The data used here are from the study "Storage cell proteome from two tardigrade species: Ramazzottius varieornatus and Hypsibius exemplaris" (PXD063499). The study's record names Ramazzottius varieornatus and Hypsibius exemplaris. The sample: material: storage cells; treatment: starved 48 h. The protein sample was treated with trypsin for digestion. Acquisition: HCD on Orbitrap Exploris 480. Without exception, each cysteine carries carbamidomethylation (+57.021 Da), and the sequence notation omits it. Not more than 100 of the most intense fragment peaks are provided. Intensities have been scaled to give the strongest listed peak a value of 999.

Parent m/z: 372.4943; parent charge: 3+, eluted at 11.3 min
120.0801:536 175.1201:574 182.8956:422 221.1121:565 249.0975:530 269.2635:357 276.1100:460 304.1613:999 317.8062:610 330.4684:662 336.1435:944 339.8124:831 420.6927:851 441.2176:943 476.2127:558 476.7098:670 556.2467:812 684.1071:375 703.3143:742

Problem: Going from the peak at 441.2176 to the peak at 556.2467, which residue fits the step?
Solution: The difference is 115.0291, which corresponds to aspartate (D), residue mass 115.0269.

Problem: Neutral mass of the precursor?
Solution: Neutral mass: 1114.461 Da; formula: (m/z − 1.00728) × 3.

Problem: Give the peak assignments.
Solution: y1 = 175.1201; y2 = 304.1613; y3 = 441.2176; y3²⁺ = 221.1121; y4 = 556.2467; y5 = 703.3143; y6²⁺ = 420.6927; y7-NH3²⁺ = 476.2127; immonium F = 120.0801; y7-NH3²⁺ iso1 = 476.7098

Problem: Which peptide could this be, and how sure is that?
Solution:
1. M[Oxidation]QHFDHER (99%)

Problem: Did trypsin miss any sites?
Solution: It has none.